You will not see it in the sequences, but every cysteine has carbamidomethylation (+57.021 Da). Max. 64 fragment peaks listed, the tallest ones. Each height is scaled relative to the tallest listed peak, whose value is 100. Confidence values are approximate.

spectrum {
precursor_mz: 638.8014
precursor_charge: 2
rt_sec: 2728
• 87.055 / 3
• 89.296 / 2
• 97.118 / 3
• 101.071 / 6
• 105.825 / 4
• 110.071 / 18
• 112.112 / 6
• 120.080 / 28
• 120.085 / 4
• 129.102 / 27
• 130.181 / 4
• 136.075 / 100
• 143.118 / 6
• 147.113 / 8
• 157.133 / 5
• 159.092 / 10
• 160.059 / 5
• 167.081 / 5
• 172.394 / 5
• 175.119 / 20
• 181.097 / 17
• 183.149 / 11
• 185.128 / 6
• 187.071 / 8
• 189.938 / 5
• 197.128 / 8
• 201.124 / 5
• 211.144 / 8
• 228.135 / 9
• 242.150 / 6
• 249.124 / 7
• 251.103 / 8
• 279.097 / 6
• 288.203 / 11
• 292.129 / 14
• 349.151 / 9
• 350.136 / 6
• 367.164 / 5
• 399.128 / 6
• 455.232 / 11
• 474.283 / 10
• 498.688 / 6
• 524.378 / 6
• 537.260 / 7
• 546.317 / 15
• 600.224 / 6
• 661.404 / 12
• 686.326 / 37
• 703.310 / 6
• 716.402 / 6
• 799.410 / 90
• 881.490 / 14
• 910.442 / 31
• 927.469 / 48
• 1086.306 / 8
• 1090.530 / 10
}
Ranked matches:
* ADYQIN(-nh3)DWLR (prob. 0.75)
Observed mass: 1275.588 Da
Annotated peaks: Imm-Q = 101.071; Imm-Y = 136.075; Imm-W = 159.092; y1 = 175.119; b2 = 187.071; int. QI = 242.150; int. DY-CO = 251.103; int. DY = 279.097; y2 = 288.203; int. YQ = 292.129; b3 = 350.136; int. N(-nh3)DW = 399.128; y7-H2O 2+ = 455.232; y3 = 474.283; y8-NH3 2+ = 537.260; y5 = 686.326; y6 = 799.410; y7-NH3 = 910.442; y7 = 927.469; y8 = 1090.530

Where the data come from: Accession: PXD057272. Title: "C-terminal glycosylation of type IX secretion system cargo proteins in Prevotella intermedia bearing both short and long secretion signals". The sample was prepared from Prevotella intermedia ATCC 25611 = DSM 20706. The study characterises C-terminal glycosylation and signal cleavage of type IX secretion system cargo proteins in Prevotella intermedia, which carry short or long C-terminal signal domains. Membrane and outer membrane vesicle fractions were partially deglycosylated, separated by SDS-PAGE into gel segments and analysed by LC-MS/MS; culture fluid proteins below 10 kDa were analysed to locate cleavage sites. Conditions of this sample: strain: ATCC 25611; medium: brain-heart infusion and tryptic soy broth with hemin, vitamin K and cysteine; time: 24 h growth. Digestion protease: trypsin. Tandem mass spectra were obtained on Orbitrap Fusion Lumos.